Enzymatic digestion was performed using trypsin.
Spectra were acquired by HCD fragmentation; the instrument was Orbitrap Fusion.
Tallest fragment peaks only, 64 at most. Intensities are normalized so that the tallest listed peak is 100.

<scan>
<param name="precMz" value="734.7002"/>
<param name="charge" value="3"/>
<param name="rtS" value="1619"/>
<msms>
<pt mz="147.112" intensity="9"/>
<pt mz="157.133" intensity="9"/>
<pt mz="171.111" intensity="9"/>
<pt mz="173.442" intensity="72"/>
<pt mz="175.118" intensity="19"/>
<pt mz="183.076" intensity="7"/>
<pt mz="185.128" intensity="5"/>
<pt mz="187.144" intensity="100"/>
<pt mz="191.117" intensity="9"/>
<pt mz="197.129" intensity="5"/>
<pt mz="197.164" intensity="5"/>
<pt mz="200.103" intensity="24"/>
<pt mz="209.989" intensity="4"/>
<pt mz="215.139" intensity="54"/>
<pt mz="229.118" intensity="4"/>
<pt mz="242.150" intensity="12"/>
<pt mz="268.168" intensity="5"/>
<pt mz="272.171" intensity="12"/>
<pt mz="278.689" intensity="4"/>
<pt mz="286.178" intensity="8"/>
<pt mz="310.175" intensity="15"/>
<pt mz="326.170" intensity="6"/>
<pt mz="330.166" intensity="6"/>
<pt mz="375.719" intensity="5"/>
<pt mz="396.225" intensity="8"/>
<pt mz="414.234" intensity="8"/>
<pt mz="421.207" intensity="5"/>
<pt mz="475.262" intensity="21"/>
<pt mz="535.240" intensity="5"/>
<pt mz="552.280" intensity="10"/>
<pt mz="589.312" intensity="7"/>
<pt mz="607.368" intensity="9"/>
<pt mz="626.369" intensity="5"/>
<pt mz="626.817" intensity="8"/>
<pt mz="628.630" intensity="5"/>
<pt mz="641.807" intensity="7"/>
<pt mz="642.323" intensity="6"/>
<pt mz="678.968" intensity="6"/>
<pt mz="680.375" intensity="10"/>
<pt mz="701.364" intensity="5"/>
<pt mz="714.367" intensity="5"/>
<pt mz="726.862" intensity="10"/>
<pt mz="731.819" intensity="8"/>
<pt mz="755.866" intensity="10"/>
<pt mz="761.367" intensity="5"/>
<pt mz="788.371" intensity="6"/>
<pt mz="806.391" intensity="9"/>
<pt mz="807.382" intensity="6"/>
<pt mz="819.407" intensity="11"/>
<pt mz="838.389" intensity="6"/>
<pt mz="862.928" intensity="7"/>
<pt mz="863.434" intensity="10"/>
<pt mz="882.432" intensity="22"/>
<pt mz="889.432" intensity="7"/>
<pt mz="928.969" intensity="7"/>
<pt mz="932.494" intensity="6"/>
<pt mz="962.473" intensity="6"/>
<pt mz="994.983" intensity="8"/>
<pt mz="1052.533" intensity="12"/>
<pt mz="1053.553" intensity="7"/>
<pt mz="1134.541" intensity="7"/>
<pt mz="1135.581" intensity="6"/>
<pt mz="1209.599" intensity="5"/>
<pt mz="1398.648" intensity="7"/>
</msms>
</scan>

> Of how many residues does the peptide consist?
Number of residues: 19.

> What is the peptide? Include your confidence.
1. TLAQLTIDM[Oxidation]M[Oxidation]GISDKNQYK (confidence 99%)

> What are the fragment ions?
a2 at 187.144, b2 at 215.139, y7 at 882.432, y2 at 310.175, y9 at 1052.533, y5 at 680.375, y4 at 552.280, y14-CH4SO++ at 806.391, y1 at 147.112, b3 at 286.178, b4 at 414.234, b4-H2O at 396.225, y14++ at 838.389, y10-CH4SO at 1135.581, int. TID at 330.166, b3-H2O at 268.168, y3-NH3 at 421.207, b2-H2O at 197.129

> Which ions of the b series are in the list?
b2, b3 and b4.